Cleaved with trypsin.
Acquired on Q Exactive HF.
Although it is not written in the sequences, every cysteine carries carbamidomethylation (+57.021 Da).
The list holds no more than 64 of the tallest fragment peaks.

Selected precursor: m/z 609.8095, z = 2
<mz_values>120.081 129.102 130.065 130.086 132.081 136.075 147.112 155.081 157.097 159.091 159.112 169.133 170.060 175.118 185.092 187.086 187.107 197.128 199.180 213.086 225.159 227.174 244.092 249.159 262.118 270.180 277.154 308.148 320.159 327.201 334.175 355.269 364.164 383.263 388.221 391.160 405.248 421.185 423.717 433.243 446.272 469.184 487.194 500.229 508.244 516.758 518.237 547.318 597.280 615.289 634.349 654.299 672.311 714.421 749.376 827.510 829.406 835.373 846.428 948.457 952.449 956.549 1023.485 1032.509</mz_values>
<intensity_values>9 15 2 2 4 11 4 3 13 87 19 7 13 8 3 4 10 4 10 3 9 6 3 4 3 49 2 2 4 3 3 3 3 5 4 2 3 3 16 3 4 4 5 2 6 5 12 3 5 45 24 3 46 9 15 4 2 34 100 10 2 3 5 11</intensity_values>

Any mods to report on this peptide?
None to report.

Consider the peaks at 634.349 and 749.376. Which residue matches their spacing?
It works out to 115.027, which fits aspartate (D) (residue mass 115.027).

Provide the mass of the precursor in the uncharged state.
A neutral mass of 1217.604 Da follows from (m/z − 1.00728) × 2.

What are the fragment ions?
y1 +R = 175.118 | y4 +SAI = 446.272 | y5 +T = 547.318 | y6 +S = 634.349 | y7 +D = 749.376 | y8 +P = 846.428 | y8(2+) = 423.717 | y9 +W = 1032.509 | y9(2+) = 516.758 | b2 +SV = 187.107 | y8-NH3 = 829.406 | y9-NH3(2+) = 508.244 | a2 = 159.112 | PD-CO internal = 185.092 | PD internal = 213.086 | Imm-W = 159.091

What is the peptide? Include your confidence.
SVWPDSTSAIR
Probability correct: 99%
Not ruled out: none found

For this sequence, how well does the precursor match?
Calc. m/z 609.8093, error +0.3 ppm.

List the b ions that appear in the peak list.
b2.

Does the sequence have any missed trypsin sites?
No site was missed.